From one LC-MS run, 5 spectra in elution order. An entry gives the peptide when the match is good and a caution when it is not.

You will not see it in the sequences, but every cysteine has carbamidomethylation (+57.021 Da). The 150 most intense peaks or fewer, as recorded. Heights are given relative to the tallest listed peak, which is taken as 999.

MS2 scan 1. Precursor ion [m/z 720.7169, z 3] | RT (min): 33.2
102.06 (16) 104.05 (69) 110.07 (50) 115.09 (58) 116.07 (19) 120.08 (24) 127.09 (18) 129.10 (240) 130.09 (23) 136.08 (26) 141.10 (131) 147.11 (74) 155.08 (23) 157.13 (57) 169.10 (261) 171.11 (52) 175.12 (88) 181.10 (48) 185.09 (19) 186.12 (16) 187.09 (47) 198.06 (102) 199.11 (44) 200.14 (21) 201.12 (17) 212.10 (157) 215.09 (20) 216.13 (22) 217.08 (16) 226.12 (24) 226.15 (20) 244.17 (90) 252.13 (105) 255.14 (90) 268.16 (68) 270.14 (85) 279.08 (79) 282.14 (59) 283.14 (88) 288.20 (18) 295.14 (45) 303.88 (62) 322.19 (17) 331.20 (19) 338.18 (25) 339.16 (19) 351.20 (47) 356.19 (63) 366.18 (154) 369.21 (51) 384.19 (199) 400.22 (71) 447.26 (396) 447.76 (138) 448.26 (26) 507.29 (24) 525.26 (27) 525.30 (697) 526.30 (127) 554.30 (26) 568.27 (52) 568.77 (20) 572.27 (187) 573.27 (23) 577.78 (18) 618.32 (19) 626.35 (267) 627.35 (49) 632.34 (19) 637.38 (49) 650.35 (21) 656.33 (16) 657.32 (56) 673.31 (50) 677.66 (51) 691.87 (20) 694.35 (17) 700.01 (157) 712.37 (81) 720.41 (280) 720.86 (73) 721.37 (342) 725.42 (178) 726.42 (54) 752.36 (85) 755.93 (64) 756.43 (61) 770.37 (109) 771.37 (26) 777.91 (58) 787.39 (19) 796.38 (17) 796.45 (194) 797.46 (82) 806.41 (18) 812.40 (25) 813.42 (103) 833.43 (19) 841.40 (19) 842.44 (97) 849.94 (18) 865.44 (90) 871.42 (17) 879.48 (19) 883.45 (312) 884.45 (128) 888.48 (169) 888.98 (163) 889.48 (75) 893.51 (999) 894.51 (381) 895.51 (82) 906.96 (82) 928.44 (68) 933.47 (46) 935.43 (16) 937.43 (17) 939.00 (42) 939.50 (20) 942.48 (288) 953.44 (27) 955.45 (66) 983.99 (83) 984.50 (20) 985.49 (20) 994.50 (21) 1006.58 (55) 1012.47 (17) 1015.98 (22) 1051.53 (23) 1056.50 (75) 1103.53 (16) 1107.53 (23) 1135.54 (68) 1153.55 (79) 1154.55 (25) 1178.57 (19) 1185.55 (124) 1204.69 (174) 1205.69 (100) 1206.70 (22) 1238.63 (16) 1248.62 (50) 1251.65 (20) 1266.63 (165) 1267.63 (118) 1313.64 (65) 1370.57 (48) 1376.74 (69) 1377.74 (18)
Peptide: GGPATPSSKGDPTLPAVTPPSPK selected as M+1, 99%
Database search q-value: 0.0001
Organism: Homo sapiens
Observed mass: 2159.129 Da (M+1 peak)
Stretches of unproven order: G1-P3, P6-S7, S8-K9, G10-D11, P12-T13
Interpreted peaks: y9+ = 893.51, y5+ = 525.30, y9++ = 447.26, y9+ isotope = 894.51, y6+ = 626.35, internal-PA = 169.10, y1-H2O+ = 129.10, b5+ = 384.19, y8+ = 796.45, internal-PSSKGD = 572.27, y7+ = 725.42, y12+ = 1204.69, y18++ = 888.48, b14+ = 1266.63, y18++ isotope = 888.98, b3+ = 212.10, b5-H2O+ = 366.18, y9++ isotope = 447.76, internal-PA-CO = 141.10, y5+ isotope = 526.30, b14+ isotope = 1267.63, internal-PAT-H2O = 252.13, y12+ isotope = 1205.69, a4+ = 255.14, y2+ = 244.17, b4+ = 283.14, internal-PAT = 270.14, y9+ 2nd isotope = 895.51, y8+ isotope = 797.46, b13+ = 1153.55, y18++ 2nd isotope = 889.48, y1+ = 147.11, internal-PSSK = 400.22, y14+ = 1376.74, b13-H2O+ = 1135.54, internal-PAV = 268.16, b11+ = 955.45, a5+ = 356.19, internal-PPS = 282.14, y10+ = 1006.58, y7+ isotope = 726.42, internal-AV = 171.11, b7+ = 568.27, internal-PAVT = 369.21, b14-H2O+ = 1248.62, y6+ isotope = 627.35, internal-TP-H2O = 181.10, internal-TP = 199.11, y19++ = 939.00, y9++ 2nd isotope = 448.26, b13+ isotope = 1154.55, internal-GPA = 226.12, y5-H2O+ = 507.29, internal-PSSKGD isotope = 573.27, internal-GP = 155.08, y1-NH3+ = 130.09, internal-SK = 216.13, y12+ 2nd isotope = 1206.70, y19++ isotope = 939.50, y2-H2O+ = 226.15, y18-H2O++ = 879.48, y3+ = 331.20, internal-PS = 185.09, y14+ isotope = 1377.74, internal-GP-CO = 127.09, internal-VT = 201.12, b11-H2O+ = 937.43, a14+ = 1238.63, internal-KG = 186.12

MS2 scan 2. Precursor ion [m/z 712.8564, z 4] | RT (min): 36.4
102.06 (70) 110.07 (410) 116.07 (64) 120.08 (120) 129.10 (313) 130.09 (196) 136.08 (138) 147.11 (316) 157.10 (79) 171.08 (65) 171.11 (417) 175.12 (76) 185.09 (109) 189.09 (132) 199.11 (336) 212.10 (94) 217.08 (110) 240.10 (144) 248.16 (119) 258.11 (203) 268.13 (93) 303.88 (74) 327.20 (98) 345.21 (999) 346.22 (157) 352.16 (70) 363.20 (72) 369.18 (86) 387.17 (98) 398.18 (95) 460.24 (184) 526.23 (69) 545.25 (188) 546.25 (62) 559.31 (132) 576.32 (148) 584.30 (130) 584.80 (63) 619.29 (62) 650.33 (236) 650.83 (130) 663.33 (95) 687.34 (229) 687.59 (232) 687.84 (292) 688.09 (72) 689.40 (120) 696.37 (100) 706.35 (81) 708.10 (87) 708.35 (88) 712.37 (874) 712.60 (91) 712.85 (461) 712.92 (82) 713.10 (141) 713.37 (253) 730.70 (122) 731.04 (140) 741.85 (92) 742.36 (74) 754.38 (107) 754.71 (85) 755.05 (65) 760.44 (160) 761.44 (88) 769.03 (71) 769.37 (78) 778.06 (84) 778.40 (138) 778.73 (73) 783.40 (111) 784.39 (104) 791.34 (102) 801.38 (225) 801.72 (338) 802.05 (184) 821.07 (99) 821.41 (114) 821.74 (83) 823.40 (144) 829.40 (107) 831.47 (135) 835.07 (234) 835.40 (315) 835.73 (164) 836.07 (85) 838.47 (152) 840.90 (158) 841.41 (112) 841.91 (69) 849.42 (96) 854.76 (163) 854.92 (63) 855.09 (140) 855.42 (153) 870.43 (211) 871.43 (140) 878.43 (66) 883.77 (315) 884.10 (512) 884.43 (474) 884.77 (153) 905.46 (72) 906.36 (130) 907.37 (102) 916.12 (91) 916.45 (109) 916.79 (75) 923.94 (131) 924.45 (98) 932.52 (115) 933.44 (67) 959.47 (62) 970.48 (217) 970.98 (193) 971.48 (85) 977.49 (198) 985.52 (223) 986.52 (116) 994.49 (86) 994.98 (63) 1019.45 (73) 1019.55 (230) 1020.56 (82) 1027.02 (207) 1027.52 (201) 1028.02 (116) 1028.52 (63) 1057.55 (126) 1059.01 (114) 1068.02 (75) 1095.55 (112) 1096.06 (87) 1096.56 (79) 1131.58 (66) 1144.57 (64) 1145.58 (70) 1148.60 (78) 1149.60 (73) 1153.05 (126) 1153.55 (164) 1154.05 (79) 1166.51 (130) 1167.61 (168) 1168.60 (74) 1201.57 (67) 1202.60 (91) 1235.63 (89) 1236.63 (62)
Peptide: TPSTEAAHIMLRDQEPSLSSHVDPTK selected as M+1, 99%
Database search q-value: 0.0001
Organism: Homo sapiens
Observed mass: 2847.396 Da (M+1 peak)
Stretches of unproven order: M10-E15, P16-L18
Interpreted peaks: y3+ = 345.21, y24+++ isotope = 884.10, y24+++ 2nd isotope = 884.43, prec++++ isotope = 712.85, a2+ = 171.11, H immonium = 110.07, b2+ = 199.11, y1+ = 147.11, y24+++ = 883.77, b23+++ isotope = 835.40, y1-H2O+ = 129.10, y25++++ 2nd isotope = 687.84, b23+++ = 835.07, y25++++ isotope = 687.59, y25++++ = 687.34, y17++ = 970.48, y8+ = 870.43, y18++ = 1027.02, internal-QE = 258.11, y18++ isotope = 1027.52, y1-NH3+ = 130.09, y17++ isotope = 970.98, y4+ = 460.24, b23+++ 2nd isotope = 835.73, y23+++ = 854.76, b15++ = 840.90, y3+ isotope = 346.22, y23+++ 2nd isotope = 855.42, y24+++ 3rd isotope = 884.77, internal-QE-H2O = 240.10, prec++++ 2nd isotope = 713.10, y19+++ isotope = 731.04, y23+++ isotope = 855.09, y8+ isotope = 871.43, y21+++ isotope = 778.40, internal-ST = 189.09, y5+ = 559.31, b17-H2O++ = 923.94, y11++ = 584.30, y19+++ = 730.70, y2+ = 248.16, y18++ 2nd isotope = 1028.02, y22+++ isotope = 821.41, y19++ = 1095.55, b15++ isotope = 841.41, y7+ = 783.40, y25+++ isotope = 916.45, internal-PS = 185.09, y20+++ = 754.38, y6+ = 696.37, y22+++ = 821.07, b17-H2O++ isotope = 924.45, y3-H2O+ = 327.20, b8++ = 398.18, b3-H2O+ = 268.13, y25+++ = 916.12, prec++++ = 712.60, prec-NH3++++ = 708.35, y19++ isotope = 1096.06, prec-H2O++++ = 708.10, b4-H2O+ = 369.18, y17++ 2nd isotope = 971.48, y21+++ = 778.06, y22+++ 2nd isotope = 821.74, internal-PS-CO = 157.10, y19++ 2nd isotope = 1096.56, y25+++ 2nd isotope = 916.79, y21+++ 2nd isotope = 778.73, y25++++ 3rd isotope = 688.09, internal-HVD = 352.16, E immonium = 102.06, b15++ 2nd isotope = 841.91, internal-ST-H2O = 171.08, y2-NH3++ = 116.07, y11++ isotope = 584.80, y18++ 3rd isotope = 1028.52

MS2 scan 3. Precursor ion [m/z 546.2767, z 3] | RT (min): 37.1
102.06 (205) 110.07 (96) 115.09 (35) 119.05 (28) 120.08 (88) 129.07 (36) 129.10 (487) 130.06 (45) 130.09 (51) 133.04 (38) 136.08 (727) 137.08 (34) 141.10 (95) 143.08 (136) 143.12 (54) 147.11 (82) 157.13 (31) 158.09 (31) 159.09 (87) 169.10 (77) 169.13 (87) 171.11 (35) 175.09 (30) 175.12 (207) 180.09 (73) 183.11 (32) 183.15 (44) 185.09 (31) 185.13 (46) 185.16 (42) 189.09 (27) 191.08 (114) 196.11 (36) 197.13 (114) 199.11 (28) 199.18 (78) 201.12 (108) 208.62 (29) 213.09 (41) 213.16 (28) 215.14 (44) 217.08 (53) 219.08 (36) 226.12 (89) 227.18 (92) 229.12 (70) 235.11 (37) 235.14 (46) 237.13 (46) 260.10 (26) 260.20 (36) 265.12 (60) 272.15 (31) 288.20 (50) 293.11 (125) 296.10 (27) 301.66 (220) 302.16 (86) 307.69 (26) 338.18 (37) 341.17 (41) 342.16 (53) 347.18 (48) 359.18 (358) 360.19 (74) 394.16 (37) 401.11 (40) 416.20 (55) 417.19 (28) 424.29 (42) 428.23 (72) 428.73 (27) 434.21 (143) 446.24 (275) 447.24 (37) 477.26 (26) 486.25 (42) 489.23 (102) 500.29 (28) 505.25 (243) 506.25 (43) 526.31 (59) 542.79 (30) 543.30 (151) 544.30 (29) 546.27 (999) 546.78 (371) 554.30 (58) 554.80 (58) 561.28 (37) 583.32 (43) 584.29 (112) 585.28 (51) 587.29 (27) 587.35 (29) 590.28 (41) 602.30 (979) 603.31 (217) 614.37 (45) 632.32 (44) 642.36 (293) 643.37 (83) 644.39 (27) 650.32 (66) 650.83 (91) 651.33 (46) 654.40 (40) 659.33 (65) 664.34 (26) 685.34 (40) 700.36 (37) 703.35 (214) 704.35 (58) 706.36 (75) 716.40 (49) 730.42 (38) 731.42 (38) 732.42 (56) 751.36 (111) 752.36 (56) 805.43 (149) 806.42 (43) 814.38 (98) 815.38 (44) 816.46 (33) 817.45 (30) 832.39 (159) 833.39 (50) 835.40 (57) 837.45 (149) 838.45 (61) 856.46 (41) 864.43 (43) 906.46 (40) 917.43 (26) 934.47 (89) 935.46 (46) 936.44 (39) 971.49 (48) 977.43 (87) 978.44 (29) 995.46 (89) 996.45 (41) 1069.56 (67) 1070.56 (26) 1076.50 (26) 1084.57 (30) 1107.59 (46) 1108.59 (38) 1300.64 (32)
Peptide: SMKVPVYETPAGW[Oxidation]R, 75%; or another sequence or form, 25%
Observed mass: 1635.808 Da
Interpreted peaks: prec+++ = 546.27, y5+ = 602.30, Y immonium = 136.08, y2-H2O+ = 359.18, b6+ = 642.36, b4+ = 446.24, y4+ = 505.25, y5++ = 301.66, y5+ isotope = 603.31, y6+ = 703.35, y1+ = 175.12, E immonium = 102.06, y7+ = 832.39, b5+ = 543.30, b7+ = 805.43, y3+ = 434.21, internal-YE = 293.11, internal-VP = 197.13, a2+ = 191.08, internal-PVYE = 489.23, y7-H2O+ = 814.38, internal-PA-CO = 141.10, y8+ = 995.46, internal-PAG = 226.12, b8+ = 934.47, internal-VP-CO = 169.13, W immonium = 159.09, y5++ isotope = 302.16, b6+ isotope = 643.37, internal-PA = 169.10, internal-PVY = 360.19, b4-H2O+ = 428.23, internal-YE-CO = 265.12, y6+ isotope = 704.35, y3-H2O+ = 416.20, y5-NH3+ = 585.28, y7+ isotope = 833.39, b3+ = 347.18, a6+ = 614.37, y7-H2O+ isotope = 815.38, y4+ isotope = 506.25, internal-KVPV = 424.29, internal-PVYET = 590.28, y8+ isotope = 996.45, y6-H2O+ = 685.34, b4+ isotope = 447.24, internal-YET = 394.16, internal-AG = 129.07, b2+ = 219.08, internal-TP-CO = 171.11, Y immonium isotope = 137.08, b5++ = 272.15, y1-NH3+ = 158.09, b5+ isotope = 544.30, y3-NH3+ = 417.19, internal-TP = 199.11, y10-H2O++ = 587.29, internal-GW[Oxidation] = 260.10

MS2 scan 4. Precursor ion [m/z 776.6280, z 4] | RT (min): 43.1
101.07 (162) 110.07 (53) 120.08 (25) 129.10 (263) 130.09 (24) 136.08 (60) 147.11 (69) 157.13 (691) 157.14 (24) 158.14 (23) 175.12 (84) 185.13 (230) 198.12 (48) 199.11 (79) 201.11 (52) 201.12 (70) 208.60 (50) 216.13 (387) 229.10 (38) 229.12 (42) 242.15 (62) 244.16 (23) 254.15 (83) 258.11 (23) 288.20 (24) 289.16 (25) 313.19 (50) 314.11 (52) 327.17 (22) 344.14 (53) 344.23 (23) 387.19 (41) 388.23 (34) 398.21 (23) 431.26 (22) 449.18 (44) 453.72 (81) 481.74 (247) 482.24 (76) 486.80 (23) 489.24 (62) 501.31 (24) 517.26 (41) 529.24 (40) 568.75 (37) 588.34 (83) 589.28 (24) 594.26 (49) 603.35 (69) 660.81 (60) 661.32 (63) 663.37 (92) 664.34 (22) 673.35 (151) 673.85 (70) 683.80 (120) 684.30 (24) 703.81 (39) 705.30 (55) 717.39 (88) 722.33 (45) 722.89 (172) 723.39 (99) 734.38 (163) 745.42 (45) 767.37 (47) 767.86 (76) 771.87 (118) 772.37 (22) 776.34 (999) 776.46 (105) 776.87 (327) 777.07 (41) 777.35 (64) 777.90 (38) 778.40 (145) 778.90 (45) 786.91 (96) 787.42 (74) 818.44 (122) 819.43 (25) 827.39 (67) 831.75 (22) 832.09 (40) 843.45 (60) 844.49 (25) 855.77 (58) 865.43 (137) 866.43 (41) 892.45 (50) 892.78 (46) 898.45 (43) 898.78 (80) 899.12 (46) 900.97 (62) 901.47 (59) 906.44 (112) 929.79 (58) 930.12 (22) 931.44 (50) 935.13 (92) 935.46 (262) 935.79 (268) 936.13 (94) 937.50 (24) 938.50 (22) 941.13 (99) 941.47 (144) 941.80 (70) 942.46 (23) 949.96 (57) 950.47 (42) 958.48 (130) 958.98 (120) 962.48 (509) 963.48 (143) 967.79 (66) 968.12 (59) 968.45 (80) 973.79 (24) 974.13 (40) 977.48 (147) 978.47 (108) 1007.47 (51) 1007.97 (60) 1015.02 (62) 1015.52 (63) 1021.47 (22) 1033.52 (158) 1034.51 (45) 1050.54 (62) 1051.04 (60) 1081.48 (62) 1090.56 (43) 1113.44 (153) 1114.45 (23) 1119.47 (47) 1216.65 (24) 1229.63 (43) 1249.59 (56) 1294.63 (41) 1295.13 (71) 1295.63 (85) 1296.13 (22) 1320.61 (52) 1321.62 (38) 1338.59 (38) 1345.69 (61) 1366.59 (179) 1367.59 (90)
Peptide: ALQEAHQQALDDLQVEEDKVNSLSKS[Phospho]K, 98%
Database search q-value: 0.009
Organism: Homo sapiens
Observed mass: 3102.483 Da
Stretches of unproven order: A1-L2, E4-Q8, L13-Q14, E16-L23, S24-K25
Interpreted peaks: a2+ = 157.13, y2-H3PO4+ = 216.13, y1-H2O+ = 129.10, b2+ = 185.13, y13-H3PO4++ = 722.89, Q immonium = 101.07, y12-H3PO4++ = 673.35, b9+ = 977.48, y17-H3PO4++ = 958.48, y17-H3PO4++ isotope = 958.98, y13++ = 771.87, b8+ = 906.44, b9+ isotope = 978.47, y13-H3PO4++ isotope = 723.39, y14-H3PO4++ = 786.91, b8++ = 453.72, y14-H3PO4++ isotope = 787.42, internal-SL = 201.12, y12-H3PO4++ isotope = 673.85, y1+ = 147.11, y14-NH3++ = 827.39, y18-H3PO4++ isotope = 1015.52, y19-H3PO4++ = 1050.54, y16-H3PO4++ = 900.97, b9++ = 489.24, internal-LQ = 242.15, y18-H3PO4++ = 1015.02, y12-H3PO4+ = 1345.69, b12++ = 660.81, y15-H3PO4++ = 843.45, y17++ isotope = 1007.97, y19-H3PO4++ isotope = 1051.04, y16-H3PO4++ isotope = 901.47, y16++ = 949.96, internal-LDD = 344.14, H immonium = 110.07, b12+ = 1320.61, y2+ = 314.11, y17++ = 1007.47, b3+ = 313.19, y15++ = 892.45, y7-H3PO4+ = 745.42, y12++ = 722.33, b10+ = 1090.56, y16++ isotope = 950.47, internal-LD = 229.12, y25+++ isotope = 974.13, y4+ = 529.24, b12+ isotope = 1321.62, y8-H3PO4+ = 844.49, y25+++ = 973.79, y11-H3PO4+ = 1216.65, y1-NH3+ = 130.09, y9-H3PO4++ = 486.80, a2+ isotope = 158.14, internal-QE = 258.11, y3-H3PO4+ = 344.23, y4-H3PO4+ = 431.26, y13++ isotope = 772.37

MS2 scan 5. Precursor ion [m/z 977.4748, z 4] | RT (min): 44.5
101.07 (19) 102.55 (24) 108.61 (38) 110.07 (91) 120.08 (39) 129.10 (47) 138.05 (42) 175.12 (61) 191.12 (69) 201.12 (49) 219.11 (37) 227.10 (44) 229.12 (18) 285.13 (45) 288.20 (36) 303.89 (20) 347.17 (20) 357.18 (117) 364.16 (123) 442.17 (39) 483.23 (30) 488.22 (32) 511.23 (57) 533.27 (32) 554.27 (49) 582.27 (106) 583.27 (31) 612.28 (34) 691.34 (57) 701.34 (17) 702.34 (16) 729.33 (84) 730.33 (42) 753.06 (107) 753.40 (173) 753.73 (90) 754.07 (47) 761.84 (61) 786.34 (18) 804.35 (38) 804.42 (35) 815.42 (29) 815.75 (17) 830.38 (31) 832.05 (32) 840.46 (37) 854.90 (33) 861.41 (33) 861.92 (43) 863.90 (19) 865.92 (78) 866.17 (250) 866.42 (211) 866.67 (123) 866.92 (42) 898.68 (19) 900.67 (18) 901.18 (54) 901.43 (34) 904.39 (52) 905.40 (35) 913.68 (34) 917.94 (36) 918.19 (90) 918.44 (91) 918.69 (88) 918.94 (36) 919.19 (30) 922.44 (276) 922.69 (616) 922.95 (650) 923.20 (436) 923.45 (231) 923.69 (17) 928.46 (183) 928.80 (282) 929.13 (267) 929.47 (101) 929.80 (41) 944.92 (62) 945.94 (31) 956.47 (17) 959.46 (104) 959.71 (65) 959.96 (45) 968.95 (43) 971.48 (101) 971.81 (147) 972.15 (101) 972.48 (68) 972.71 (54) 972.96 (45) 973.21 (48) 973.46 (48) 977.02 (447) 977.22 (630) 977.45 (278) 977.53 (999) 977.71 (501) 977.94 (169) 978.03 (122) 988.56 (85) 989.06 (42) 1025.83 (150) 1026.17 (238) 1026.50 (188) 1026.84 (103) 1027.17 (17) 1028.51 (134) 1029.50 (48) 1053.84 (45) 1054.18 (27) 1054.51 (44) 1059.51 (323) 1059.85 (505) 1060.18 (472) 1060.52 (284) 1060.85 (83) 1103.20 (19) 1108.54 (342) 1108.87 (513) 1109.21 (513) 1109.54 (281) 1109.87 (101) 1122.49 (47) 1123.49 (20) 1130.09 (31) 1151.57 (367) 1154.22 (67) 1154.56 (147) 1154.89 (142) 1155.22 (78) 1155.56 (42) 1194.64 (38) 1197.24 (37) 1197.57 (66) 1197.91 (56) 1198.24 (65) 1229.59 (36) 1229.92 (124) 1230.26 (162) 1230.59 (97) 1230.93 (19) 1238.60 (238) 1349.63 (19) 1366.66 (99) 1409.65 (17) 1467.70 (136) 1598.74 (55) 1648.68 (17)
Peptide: AFPEHFTYEPNEADAAQGYRYPRPASVPPSPSLSR selected as M+2, 90%
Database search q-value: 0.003
Organism: Homo sapiens
Observed mass: 3905.870 Da (M+2 peak)
Stretches of unproven order: A1-F2, P10-D14, A15-R23, P24-V27, P28-S34
Interpreted peaks: y33++++ 2nd isotope = 922.95, y33++++ isotope = 922.69, y30+++ isotope = 1108.87, y30+++ 2nd isotope = 1109.21, y29+++ isotope = 1059.85, y29+++ 2nd isotope = 1060.18, y33++++ 3rd isotope = 923.20, y30+++ = 1108.54, y29+++ = 1059.51, y29+++ 3rd isotope = 1060.52, y26+++ isotope = 928.80, y30+++ 3rd isotope = 1109.54, y33++++ = 922.44, y26+++ 2nd isotope = 929.13, y28+++ isotope = 1026.17, y28+++ 2nd isotope = 1026.50, y26+++ = 928.46, y21+++ isotope = 753.40, y33+++ 2nd isotope = 1230.26, y28+++ = 1025.83, y31+++ isotope = 1154.56, y27+++ isotope = 971.81, y31+++ 2nd isotope = 1154.89, y33+++ isotope = 1229.92, internal-PEH = 364.16, y21+++ = 753.06, b5+ = 582.27, y28+++ 3rd isotope = 1026.84, y27+++ = 971.48, y26+++ 3rd isotope = 929.47, y27+++ 2nd isotope = 972.15, y33+++ 3rd isotope = 1230.59, H immonium = 110.07, y21+++ 2nd isotope = 753.73, b6+ = 729.33, y31+++ 3rd isotope = 1155.22, a2+ = 191.12, y27+++ 3rd isotope = 972.48, y31+++ = 1154.22, y32+++ isotope = 1197.57, y32+++ 3rd isotope = 1198.24, y1+ = 175.12, internal-FPEH = 511.23, y32+++ 2nd isotope = 1197.91, prec-NH3++++ = 972.71, a5+ = 554.27, prec-NH3++++ 2nd isotope = 973.21, prec-NH3++++ 3rd isotope = 973.46, b9+ = 1122.49, y21+++ 3rd isotope = 754.07, prec-NH3++++ isotope = 972.96, b6+ isotope = 730.33, F immonium = 120.08, y12+ = 1194.64, y32+++ = 1197.24, y8+ = 840.46, b2+ = 219.11, y33+++ = 1229.59, internal-PEHFT = 612.28, b8-H2O++ = 488.22, b7+ = 830.38, b5+ isotope = 583.27, internal-YRY = 483.23, b9+ isotope = 1123.49, Q immonium = 101.07, a6+ = 701.34, b14+ = 1648.68, a6+ isotope = 702.34

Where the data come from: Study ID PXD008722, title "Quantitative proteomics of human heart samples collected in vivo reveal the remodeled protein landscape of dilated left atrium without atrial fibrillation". Species: Homo sapiens. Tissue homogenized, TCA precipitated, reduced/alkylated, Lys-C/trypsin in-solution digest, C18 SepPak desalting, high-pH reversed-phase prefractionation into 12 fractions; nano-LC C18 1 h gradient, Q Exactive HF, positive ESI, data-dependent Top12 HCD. Experimental condition: material: right atrium biopsy; clinical group: mitral valve regurgitation; fraction: 11. Digested with trypsin. How were the ions fragmented? By HCD.